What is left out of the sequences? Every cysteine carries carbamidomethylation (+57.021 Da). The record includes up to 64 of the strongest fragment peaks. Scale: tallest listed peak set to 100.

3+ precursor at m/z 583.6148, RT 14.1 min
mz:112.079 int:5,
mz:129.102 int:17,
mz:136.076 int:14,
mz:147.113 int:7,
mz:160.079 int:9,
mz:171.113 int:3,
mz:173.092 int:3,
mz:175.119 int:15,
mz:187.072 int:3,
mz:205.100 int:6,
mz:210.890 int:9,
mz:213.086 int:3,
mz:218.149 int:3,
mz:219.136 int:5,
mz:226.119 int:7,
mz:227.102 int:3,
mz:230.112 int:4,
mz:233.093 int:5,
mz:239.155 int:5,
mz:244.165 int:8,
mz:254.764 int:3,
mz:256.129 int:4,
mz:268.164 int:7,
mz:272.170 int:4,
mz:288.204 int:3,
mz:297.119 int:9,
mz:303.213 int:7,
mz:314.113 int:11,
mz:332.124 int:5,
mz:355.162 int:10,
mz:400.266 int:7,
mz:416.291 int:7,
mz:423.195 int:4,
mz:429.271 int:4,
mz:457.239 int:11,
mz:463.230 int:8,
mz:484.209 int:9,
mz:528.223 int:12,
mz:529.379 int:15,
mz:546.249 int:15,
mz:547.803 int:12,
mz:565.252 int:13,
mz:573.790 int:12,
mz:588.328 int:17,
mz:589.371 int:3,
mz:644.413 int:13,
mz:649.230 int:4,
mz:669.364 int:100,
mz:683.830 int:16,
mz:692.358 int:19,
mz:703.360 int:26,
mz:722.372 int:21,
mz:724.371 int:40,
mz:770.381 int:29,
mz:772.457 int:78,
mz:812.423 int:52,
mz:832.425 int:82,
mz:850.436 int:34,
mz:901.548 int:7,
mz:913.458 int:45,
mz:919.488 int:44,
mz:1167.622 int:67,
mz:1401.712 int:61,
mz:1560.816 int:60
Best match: MTDPEQQM[Oxidation]GADIIKR (confident)
Modifications: oxidation on M8 | Formula: C71H121N21O26S2 | Calculated mass: 1747.8233 Da | Error: -0.4 ppm | Explained intensity: 24% | Bond coverage: 9 of 14 | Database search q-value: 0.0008 | Measured neutral mass: 1747.823 Da | Order taken from the database: M1-T2, P4-Q7, G9-A10
Fragment assignments: {"175.12": "y1", "205.10": "a2", "233.09": "b2", "303.21": "y2", "416.29": "y3", "529.38": "y4", "644.41": "y5", "692.36": "y12-H2O^2", "772.46": "y7", "919.49": "y8", "1401.71": "y12"}

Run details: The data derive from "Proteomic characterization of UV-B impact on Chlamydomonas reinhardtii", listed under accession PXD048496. The biological source of the sample is Chlamydomonas reinhardtii. Sample details: material: cells, membrane-enriched pellet; treatment: UV-B; time: 16 h; medium: High Salt Medium. Digestion was done with trypsin. The mass spectrometer used for acquisition was Q Exactive HF.